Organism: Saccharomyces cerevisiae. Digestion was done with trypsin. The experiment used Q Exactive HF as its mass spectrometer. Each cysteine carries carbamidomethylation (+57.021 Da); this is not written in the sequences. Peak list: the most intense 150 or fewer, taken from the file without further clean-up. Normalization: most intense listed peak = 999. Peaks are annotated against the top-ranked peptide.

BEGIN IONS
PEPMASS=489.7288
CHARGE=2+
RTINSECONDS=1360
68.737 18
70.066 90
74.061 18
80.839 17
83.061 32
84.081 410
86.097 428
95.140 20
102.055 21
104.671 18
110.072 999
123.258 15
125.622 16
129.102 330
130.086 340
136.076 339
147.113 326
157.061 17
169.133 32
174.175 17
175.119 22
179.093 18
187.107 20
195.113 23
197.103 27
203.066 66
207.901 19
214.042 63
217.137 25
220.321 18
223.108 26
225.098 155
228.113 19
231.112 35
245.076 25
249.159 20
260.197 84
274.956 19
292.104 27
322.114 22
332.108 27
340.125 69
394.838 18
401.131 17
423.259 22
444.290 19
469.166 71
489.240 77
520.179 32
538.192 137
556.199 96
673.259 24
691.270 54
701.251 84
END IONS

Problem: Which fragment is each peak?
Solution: 84.081 [Imm-K-NH3], 86.097 [Imm-L/I], 102.055 [Imm-E], 110.072 [Imm-H], 129.102 [y1-H2O], 130.086 [y1-NH3], 136.076 [Imm-Y], 147.113 [y1], 197.103 [a2], 203.066 [int(SD)], 225.098 [b2], 245.076 [int(DE)], 260.197 [y2], 322.114 [b3-H2O], 332.108 [int(SDE)], 340.125 [b3], 423.259 [y3], 469.166 [b4], 538.192 [b5-H2O], 556.199 [b5], 701.251 [b6-H2O]

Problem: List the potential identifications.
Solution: HSDESYLK
Confidence: very strong, 99%
Other contenders: none close

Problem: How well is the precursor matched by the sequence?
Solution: The theoretical value, m/z 489.7300, yields a relative error of -2.4 ppm.

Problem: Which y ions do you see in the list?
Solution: y1, y2 and y3.

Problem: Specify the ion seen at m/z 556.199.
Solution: m/z 556.199 = b5; the first 5 residues (HSDES), charge 1+.

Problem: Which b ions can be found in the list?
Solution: b2, b3, b4 and b5.